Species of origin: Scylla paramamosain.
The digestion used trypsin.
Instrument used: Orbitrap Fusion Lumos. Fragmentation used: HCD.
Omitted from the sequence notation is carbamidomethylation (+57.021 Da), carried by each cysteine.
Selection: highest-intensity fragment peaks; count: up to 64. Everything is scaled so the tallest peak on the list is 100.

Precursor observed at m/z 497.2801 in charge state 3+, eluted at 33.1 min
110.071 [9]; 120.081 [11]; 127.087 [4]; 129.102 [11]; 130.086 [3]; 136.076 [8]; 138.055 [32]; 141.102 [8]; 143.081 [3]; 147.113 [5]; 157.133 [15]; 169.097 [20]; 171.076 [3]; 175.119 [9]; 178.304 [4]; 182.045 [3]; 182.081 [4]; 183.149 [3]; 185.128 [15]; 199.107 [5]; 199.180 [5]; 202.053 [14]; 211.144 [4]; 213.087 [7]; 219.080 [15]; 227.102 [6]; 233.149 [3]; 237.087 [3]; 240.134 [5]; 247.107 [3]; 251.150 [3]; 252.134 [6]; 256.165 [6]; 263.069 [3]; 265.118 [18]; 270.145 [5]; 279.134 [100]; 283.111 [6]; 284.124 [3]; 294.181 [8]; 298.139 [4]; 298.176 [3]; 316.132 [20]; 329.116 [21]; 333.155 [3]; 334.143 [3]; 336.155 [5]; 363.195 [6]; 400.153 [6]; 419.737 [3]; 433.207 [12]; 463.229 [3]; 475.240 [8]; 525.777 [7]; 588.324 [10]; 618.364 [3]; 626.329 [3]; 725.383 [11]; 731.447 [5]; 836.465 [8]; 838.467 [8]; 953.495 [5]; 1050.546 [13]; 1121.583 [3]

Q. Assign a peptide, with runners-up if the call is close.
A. LAALAPDIHIYHR
Probability correct: 99%
Runners-up: none

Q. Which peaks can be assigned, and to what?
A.
imm. H 110.071
imm. Y 136.076
a2 157.133
y1 175.119
b2 185.128
b3 256.165
APD internal 284.124
y5^2+ 363.195
y6^2+ 419.737
PDIH internal 463.229
y3 475.240
y8^2+ 525.777
y4 588.324
y5 725.383
y6 838.467
y7 953.495
y8 1050.546
y9 1121.583

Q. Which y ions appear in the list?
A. y1, y3, y4, y5, y6, y7, y8 and y9.

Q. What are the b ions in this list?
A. b2 and b3.

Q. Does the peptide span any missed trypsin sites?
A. None present.